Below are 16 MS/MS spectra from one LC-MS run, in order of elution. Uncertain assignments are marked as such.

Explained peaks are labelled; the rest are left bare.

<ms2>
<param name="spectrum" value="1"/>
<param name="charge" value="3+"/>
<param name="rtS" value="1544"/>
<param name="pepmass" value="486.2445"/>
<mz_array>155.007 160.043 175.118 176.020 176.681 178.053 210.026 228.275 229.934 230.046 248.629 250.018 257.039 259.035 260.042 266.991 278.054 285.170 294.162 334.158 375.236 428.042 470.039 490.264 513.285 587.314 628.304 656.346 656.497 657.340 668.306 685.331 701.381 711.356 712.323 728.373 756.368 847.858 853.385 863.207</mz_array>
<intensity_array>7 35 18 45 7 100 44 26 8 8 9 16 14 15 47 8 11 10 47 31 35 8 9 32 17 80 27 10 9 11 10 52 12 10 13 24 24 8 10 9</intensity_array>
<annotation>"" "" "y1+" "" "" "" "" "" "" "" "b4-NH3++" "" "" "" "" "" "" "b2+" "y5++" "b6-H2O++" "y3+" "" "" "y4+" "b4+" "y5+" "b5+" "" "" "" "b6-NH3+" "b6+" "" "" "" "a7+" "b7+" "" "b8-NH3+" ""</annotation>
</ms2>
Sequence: QRVEN[+0.9840]GANPDLSR
Certainty: 0.98

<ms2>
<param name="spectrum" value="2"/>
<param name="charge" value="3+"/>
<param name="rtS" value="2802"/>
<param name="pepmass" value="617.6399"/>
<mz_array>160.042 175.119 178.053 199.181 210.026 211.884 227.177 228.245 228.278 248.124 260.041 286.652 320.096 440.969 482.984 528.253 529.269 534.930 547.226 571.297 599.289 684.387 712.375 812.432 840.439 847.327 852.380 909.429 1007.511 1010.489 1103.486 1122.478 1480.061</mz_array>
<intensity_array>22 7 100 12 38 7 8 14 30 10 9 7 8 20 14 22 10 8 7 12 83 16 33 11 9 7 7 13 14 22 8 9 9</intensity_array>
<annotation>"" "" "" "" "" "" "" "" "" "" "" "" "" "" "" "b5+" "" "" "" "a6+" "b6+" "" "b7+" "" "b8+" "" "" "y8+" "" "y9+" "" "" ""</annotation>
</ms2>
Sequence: ERGNAALQTGNYDEAIK at M+1
Certainty: 0.90

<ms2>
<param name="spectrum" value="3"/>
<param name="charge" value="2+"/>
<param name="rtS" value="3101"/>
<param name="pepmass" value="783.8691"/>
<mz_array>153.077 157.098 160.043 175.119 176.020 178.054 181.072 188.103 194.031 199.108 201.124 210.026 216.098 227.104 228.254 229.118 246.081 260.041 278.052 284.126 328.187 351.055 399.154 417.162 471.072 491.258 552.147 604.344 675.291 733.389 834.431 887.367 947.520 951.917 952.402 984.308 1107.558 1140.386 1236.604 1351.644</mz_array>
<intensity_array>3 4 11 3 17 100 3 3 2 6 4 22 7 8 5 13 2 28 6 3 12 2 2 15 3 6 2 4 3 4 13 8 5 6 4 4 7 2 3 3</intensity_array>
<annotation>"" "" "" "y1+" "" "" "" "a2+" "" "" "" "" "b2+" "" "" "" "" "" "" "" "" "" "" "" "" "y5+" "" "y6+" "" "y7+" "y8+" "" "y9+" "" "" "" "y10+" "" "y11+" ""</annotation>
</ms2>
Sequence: NTNEC[+57.0215]ITEISGATR at M+1
Certainty: 0.98

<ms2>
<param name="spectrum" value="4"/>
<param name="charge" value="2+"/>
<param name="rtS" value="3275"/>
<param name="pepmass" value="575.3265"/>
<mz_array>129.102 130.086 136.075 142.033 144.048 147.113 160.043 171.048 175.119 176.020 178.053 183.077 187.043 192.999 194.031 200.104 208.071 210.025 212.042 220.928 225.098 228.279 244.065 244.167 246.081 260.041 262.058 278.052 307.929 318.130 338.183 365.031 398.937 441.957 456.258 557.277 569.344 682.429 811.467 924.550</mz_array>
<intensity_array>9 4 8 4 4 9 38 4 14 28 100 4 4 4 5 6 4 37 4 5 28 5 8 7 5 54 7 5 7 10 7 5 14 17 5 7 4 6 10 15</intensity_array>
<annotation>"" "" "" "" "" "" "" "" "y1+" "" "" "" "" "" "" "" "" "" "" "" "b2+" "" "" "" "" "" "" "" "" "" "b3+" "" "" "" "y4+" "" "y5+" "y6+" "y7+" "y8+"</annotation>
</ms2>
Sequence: SHLEIISPPR at M+1
Certainty: 0.99

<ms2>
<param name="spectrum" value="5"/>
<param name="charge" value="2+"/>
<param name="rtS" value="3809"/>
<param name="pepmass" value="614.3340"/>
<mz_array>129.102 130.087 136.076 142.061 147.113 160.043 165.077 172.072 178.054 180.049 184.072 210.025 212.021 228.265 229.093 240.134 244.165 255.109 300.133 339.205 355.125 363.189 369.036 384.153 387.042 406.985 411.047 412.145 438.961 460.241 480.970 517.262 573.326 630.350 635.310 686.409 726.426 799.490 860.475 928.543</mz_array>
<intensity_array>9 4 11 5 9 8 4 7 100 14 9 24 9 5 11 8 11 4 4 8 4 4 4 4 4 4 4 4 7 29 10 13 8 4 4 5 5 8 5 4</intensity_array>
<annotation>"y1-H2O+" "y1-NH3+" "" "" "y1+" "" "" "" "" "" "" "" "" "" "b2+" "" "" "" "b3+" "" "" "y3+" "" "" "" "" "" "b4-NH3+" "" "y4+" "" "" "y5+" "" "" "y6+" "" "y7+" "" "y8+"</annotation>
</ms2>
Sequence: [+57.0215]-GNAELILPSEK
Certainty: 0.65

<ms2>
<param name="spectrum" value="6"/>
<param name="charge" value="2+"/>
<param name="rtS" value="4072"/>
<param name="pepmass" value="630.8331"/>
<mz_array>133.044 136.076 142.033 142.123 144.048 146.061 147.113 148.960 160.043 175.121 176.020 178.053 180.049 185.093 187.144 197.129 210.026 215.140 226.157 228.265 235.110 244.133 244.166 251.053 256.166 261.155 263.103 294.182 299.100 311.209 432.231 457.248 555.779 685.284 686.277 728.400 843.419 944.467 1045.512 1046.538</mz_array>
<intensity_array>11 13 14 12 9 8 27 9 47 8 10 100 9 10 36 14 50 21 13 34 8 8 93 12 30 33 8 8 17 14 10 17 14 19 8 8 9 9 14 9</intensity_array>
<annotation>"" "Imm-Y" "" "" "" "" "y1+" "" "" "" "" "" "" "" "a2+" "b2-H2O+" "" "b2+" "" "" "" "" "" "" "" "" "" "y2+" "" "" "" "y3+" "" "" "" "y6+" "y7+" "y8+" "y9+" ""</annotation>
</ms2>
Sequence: ITTTDTGIYFK at M+1
Certainty: 0.99

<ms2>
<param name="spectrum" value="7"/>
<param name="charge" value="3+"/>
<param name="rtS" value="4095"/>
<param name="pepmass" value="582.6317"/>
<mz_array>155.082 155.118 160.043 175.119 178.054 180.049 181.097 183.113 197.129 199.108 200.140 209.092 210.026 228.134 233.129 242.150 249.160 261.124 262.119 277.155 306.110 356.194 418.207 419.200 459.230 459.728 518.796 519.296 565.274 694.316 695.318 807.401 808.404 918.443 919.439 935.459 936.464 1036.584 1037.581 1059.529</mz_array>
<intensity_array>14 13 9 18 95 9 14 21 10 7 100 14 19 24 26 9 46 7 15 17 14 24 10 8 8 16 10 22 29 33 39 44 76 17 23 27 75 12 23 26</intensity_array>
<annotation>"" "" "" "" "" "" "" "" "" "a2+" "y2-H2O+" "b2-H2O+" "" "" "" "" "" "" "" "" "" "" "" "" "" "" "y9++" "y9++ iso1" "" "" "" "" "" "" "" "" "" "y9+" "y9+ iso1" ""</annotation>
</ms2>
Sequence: EPYGPYPTEQLHLAK at M+3
Certainty: 0.40

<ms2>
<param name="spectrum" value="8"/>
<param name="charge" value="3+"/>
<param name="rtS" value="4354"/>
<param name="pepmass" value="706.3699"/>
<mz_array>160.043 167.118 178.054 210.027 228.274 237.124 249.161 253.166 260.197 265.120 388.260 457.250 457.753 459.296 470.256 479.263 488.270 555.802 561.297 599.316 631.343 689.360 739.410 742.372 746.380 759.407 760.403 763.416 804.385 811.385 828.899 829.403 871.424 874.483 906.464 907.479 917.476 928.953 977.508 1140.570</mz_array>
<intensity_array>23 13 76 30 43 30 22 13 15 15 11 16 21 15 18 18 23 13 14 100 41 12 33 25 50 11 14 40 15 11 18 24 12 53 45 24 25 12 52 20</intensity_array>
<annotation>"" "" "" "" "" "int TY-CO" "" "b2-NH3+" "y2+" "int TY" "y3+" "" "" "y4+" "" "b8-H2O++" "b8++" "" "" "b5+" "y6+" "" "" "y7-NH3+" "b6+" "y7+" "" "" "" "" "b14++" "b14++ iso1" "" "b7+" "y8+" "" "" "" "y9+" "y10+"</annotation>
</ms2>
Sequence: LRDVDFKTYAFQGDAQLK at M+2
Certainty: 0.99

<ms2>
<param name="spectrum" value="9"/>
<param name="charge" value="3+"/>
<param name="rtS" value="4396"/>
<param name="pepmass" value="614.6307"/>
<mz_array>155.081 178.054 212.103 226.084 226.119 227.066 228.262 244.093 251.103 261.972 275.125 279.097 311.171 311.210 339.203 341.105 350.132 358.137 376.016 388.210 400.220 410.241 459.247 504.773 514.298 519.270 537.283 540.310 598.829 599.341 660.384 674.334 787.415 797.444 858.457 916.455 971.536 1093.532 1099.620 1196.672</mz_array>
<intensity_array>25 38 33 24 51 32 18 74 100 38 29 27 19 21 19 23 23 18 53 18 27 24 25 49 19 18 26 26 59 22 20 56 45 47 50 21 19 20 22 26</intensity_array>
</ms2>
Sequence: no confident match

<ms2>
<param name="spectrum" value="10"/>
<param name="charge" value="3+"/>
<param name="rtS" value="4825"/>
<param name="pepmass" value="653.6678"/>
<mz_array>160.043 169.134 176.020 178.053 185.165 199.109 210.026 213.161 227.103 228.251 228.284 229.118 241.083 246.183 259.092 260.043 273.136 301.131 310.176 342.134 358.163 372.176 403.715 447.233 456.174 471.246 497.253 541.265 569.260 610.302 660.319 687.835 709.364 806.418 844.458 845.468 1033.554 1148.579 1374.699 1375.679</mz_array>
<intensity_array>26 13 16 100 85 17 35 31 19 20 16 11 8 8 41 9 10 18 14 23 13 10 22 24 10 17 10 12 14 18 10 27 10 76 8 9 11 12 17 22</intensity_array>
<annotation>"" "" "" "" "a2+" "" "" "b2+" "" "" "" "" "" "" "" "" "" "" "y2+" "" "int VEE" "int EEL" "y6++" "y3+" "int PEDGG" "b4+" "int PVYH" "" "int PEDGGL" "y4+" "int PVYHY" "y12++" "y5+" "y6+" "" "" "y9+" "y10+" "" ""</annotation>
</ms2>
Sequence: LVEELPEDGGLPVYHYK at M+1
Certainty: 0.99

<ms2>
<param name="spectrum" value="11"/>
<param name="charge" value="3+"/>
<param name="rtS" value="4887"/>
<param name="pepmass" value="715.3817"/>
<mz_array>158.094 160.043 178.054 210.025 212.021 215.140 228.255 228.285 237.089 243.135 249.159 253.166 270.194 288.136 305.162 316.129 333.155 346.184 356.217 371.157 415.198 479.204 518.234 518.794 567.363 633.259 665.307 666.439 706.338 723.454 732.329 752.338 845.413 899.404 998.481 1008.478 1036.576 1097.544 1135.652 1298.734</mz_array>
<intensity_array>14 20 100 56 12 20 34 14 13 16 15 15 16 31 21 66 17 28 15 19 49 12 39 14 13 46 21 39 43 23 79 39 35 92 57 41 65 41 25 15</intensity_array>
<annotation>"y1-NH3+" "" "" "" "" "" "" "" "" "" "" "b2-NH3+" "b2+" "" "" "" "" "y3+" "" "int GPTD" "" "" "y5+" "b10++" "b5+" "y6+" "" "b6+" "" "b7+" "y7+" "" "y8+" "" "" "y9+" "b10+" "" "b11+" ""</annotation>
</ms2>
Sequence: LRPSIVGPTDVYIVDGDGNR at M+1
Certainty: 0.99

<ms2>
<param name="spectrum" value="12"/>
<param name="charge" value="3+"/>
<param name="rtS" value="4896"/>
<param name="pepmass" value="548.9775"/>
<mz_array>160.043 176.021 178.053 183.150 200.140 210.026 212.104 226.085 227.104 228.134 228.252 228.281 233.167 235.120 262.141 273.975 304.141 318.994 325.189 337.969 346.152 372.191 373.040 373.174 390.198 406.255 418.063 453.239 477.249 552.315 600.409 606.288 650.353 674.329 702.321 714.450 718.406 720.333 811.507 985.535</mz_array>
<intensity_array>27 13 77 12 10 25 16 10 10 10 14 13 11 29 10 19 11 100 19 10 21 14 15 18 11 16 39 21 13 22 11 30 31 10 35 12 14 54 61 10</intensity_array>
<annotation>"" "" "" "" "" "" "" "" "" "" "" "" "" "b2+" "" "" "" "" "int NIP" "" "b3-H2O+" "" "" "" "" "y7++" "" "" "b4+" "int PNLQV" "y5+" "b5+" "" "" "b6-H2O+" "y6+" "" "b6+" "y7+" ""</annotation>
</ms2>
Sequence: HPELENIPNLQVIK at M+1
Certainty: 0.99

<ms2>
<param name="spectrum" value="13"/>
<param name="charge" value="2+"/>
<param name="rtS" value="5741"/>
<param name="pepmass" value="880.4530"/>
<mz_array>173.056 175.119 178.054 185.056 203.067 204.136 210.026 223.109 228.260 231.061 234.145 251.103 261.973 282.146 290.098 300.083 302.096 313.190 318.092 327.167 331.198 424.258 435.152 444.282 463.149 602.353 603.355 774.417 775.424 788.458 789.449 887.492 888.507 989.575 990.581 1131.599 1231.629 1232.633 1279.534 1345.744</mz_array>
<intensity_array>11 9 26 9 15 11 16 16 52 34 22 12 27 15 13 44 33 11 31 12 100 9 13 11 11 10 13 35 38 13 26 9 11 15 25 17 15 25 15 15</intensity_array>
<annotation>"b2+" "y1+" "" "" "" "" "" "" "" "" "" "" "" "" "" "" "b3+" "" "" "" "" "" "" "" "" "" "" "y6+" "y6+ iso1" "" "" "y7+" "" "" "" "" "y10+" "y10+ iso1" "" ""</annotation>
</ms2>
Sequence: DGEILTNEIPEYPLR at M+1
Certainty: 0.80

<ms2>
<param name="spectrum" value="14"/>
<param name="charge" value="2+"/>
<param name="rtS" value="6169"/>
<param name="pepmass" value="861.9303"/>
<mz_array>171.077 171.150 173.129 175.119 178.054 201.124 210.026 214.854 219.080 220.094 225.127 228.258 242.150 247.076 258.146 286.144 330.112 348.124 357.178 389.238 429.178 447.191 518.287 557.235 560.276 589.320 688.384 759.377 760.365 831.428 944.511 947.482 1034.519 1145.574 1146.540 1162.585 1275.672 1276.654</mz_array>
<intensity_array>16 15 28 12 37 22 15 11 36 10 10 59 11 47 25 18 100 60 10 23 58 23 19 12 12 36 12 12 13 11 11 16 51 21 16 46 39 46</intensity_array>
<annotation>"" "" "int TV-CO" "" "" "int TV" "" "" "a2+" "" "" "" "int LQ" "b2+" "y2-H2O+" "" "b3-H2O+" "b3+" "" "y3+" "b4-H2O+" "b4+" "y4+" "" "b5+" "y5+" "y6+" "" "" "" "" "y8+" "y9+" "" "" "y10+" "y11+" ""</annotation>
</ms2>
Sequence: DMTVLQSC[+57.0215]VVAELEK at M+1
Certainty: 0.99

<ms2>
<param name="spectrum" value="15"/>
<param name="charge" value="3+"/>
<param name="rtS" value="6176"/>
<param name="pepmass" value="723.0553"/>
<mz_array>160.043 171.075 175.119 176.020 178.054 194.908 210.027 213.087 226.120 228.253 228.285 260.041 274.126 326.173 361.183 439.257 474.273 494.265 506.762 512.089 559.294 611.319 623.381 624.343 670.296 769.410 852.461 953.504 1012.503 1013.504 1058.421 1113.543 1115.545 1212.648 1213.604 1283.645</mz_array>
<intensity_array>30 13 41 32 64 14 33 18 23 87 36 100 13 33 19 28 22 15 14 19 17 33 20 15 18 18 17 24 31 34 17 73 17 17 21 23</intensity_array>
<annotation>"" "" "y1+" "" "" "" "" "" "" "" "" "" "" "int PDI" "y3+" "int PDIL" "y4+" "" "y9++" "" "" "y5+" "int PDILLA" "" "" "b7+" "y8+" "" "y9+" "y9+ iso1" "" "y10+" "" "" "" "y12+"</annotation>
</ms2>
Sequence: SDKPDILLAVTC[+57.0215]GALHIADR at M+2
Certainty: 0.90

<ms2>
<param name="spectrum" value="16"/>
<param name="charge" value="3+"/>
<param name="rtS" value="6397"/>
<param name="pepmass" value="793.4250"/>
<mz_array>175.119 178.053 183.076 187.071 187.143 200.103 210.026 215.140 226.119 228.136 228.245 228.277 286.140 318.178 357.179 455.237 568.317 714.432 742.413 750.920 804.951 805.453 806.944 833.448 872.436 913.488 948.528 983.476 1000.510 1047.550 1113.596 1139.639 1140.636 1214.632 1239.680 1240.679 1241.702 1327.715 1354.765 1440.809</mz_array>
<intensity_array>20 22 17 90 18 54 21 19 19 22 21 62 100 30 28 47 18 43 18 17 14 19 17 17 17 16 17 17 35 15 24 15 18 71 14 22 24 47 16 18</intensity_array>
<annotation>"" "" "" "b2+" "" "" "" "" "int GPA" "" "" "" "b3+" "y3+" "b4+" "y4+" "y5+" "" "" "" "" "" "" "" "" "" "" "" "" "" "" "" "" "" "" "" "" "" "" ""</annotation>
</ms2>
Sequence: DAVAQAGTGPALLTIQNWLHNGK at M+3
Certainty: 0.90

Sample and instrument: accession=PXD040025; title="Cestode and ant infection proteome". Organism(s): Temnothorax nylanderi. Haemolymph in ammonium bicarbonate, reduced (DTT), alkylated (iodoacetamide), LysC/trypsin digested, C18 StageTip; nanoLC 50 cm C18, 90 min gradient, Orbitrap Exploris 480 Top20 DDA with HCD. Proteins were subjected to digestion with trypsin. MS/MS fragmentation: HCD.